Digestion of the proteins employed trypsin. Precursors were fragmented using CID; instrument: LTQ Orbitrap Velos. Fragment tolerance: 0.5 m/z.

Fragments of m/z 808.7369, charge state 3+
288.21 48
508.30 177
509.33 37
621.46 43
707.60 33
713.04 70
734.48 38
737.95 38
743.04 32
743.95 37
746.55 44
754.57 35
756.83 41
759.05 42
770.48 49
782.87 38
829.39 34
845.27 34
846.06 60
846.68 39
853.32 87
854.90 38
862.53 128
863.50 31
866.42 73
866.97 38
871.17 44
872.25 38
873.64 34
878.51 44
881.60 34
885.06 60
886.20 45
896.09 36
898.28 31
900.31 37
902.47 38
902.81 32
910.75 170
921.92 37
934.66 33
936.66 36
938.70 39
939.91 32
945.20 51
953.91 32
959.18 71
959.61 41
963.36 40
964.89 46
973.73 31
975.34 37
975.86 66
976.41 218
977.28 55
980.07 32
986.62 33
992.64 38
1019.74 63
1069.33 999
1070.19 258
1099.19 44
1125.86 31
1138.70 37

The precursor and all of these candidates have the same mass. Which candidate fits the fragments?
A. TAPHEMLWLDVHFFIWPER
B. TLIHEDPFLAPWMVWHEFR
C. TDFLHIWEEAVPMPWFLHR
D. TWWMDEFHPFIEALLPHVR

D
Matched b and y ions per candidate: 3 for A, 4 for B, 4 for C and 13 for D.

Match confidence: almost certain
Assigned peaks:
ion	m/z
y4+	508.30
y5+	621.46
y6+	734.48
y8+	934.66
y14++	853.32
y15++	910.75
y16++	976.41
y17++	1069.33
b2+	288.21
y4+ isotope	509.33